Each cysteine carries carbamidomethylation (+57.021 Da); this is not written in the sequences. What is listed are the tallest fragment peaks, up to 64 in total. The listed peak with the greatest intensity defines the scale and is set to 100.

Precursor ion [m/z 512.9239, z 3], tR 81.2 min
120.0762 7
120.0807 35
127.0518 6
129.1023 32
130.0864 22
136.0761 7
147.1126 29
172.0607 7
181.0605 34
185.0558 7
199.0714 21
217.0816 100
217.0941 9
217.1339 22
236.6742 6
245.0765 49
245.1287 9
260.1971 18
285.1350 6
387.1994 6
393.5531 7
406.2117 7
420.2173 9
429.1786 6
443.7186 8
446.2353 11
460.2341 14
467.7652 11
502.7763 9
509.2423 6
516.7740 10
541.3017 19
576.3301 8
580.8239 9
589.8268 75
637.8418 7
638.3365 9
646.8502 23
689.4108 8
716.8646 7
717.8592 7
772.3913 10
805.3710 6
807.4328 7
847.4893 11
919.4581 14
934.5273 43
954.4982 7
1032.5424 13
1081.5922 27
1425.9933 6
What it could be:
- DENPFSFRHFLK	very high
Formula: C72H101N19O19; Calculated mass: 1535.7521 Da; Backbone bonds with an ion: 7 of 11; Protein match: Uncharacterized protein LOC113498036 isoform X1 (LOC113498036, A0A7E5VZE1); Protein's organism: Trichoplusia ni; Precursor neutral mass: 1535.750 Da
Matched peaks: 217.08 = a2; 589.83 = y9^2+; 245.08 = b2; 934.53 = y7; 120.08 = F immonium; 129.10 = y1-H2O; 147.11 = y1; 1081.59 = y8; 646.85 = y10^2+; 217.13 = internal PF-CO; 130.09 = y1-NH3; 541.30 = y8^2+; 260.20 = y2; 847.49 = y6; 467.77 = y7^2+; 772.39 = internal PFSFRH; 580.82 = y9-H2O^2+; 245.13 = internal PF; 638.34 = y10-NH3^2+; 637.84 = y10-H2O^2+; 393.55 = y9^3+; 285.14 = internal HF

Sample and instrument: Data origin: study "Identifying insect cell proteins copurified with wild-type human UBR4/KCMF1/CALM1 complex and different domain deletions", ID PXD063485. Taxon: Trichoplusia ni. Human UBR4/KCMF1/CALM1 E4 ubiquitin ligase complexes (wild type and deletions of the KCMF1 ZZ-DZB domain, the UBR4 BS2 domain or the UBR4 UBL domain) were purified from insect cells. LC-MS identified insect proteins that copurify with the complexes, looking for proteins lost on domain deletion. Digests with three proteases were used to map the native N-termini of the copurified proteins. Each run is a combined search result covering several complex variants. The sample: strain: High Five cells; material: purified recombinant human UBR4/KCMF1/CALM1 complex with copurified insect proteins; extract: HisTrap affinity and size-exclusion purification. Peptides were generated by digestion with trypsin. Mass spectrometer: Orbitrap Exploris 480. Fragmentation method: HCD.